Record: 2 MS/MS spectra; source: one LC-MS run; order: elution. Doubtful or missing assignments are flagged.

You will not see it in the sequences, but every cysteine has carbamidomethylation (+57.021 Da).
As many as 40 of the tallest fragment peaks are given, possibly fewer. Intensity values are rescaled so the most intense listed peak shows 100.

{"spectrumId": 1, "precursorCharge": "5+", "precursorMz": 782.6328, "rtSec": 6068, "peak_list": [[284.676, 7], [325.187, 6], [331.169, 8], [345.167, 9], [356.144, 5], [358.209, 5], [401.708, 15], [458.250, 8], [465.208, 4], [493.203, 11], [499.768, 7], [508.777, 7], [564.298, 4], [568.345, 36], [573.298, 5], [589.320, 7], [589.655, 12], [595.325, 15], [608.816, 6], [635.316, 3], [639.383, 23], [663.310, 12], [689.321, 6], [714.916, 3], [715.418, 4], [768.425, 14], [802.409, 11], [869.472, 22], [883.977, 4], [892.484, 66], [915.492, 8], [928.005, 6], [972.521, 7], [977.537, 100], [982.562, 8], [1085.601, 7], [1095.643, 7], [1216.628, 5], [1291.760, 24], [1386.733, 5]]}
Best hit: no peptide assigned

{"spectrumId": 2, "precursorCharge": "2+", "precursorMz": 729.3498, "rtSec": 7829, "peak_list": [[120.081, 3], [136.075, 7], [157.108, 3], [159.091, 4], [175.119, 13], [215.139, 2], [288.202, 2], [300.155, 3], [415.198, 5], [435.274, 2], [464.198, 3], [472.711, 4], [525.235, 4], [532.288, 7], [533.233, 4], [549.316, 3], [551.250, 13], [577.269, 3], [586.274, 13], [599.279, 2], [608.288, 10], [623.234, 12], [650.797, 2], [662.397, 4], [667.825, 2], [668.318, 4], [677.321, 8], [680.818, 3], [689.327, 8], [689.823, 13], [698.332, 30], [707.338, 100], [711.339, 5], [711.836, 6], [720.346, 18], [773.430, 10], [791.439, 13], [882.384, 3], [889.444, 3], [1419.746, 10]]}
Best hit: LEGLTDEINFLR with a calcium ion in place of two protons (+37.947 Da); the site is not settled (confidence 90%)
Peaks accounted for: 120.081 Imm-F, 157.108 y1-H2O, 175.119 y1, 215.139 a2, 288.202 y2, 300.155 b3, 435.274 y3, 464.198 y7-NH3²⁺, 472.711 y7²⁺, 532.288 y4-NH3, 549.316 y4, 599.279 y10-H2O²⁺, 608.288 y10²⁺, 662.397 y5, 720.346 parent-H2O²⁺, 773.430 y6-H2O, 791.439 y6

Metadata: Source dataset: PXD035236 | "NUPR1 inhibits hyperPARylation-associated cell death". Organism of origin: Homo sapiens. Sample conditions: strain: MiaPaCa-2; material: cell lysate immunoprecipitate; genotype: Flag-NUPR1 overexpression; treatment: control (complete DMEM); time: 24 h; extract: anti-Flag immunoprecipitation. Proteins were proteolysed with trypsin. The instrument was Q Exactive Plus, and the fragmentation method was HCD.